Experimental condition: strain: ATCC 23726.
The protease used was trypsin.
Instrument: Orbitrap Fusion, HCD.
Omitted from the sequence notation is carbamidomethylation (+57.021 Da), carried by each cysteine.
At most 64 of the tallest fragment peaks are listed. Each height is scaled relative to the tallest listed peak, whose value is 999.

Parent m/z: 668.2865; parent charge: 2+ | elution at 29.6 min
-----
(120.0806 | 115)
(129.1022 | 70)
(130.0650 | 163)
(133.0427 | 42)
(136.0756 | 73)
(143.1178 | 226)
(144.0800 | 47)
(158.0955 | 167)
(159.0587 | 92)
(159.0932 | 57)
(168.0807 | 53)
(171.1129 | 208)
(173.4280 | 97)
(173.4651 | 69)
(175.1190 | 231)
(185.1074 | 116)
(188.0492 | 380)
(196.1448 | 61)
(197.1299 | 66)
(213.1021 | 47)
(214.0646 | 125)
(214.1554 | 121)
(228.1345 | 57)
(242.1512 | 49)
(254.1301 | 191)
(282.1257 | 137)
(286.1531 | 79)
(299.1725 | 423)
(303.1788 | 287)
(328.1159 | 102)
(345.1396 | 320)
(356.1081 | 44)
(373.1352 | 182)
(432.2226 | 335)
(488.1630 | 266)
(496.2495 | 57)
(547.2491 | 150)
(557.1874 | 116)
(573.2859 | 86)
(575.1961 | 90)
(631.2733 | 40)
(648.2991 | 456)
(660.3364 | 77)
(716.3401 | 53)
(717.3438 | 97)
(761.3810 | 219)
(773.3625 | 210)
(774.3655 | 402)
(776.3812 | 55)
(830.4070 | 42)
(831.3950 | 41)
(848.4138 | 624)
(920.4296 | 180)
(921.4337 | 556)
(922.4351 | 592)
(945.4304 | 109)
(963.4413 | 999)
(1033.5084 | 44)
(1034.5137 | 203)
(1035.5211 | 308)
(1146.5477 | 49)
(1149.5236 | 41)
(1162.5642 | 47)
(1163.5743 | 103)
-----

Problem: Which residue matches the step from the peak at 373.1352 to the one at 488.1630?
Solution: The gap is 115.0278, which matches aspartate (D), residue mass 115.0269.

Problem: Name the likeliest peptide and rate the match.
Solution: (+26.02)-CWDSLTDEQR [good]

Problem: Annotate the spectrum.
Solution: y1+ = 175.1190 | y2+ = 303.1788 | y3+ = 432.2226 | y4+ = 547.2491 | y5+ = 648.2991 | y6+ = 761.3810 | y7+ = 848.4138 | y8+ = 963.4413 | y9+ = 1149.5236 | b2+ = 373.1352 | b3+ = 488.1630 | b4+ = 575.1961 | y1-NH3+ = 158.0955 | y2-NH3+ = 286.1531 | y5-NH3+ = 631.2733 | y7-H2O+ = 830.4070 | y7-NH3+ = 831.3950 | y8-H2O+ = 945.4304 | b4-H2O+ = 557.1874 | a1+ = 159.0587 | a2+ = 345.1396 | immonium C(cam) = 133.0427 | immonium W = 159.0932

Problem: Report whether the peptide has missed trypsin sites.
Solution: Missed cleavages: none.

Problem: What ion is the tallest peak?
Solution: m/z 963.4413 = y8+; the last 8 residues (DSLTDEQR), charge 1+.

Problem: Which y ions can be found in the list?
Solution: y1, y2, y3, y4, y5, y6, y7, y8 and y9.